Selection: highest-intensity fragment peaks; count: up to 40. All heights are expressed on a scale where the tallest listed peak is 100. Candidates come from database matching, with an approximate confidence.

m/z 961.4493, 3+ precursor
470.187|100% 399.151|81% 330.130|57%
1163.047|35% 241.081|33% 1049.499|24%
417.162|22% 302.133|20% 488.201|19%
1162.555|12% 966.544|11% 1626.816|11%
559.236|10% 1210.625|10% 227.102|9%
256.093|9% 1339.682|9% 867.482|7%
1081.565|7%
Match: [Acetyl]-TDASAAPEPASTDSSLEEDVHEQKAVR (confidence 0.90)
Elemental formula: C118H188N34O50 | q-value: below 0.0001 | Protein match: Lysine--tRNA ligase (lysS, A0ACD4B866) | Residues: 2-28 | Precursor neutral mass: 2881.326 Da
Peak assignments: 867.48 = y7; 966.54 = y8; 1081.57 = y9; 1210.63 = y10; 1339.68 = y11; 1626.82 = y14; 1049.50 = y19^2; 1162.56 = y21^2; 330.13 = b3; 417.16 = b4; 488.20 = b5; 559.24 = b6; 241.08 = b2-H2O; 399.15 = b4-H2O; 470.19 = b5-H2O; 302.13 = a3; 227.10 = internal PE

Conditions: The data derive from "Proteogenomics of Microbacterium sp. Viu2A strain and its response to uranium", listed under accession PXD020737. Source species: Microbacterium sp. Conditions of this sample: strain: Viu2A. Proteins were cut into peptides with trypsin. Instrument used: Q Exactive HF.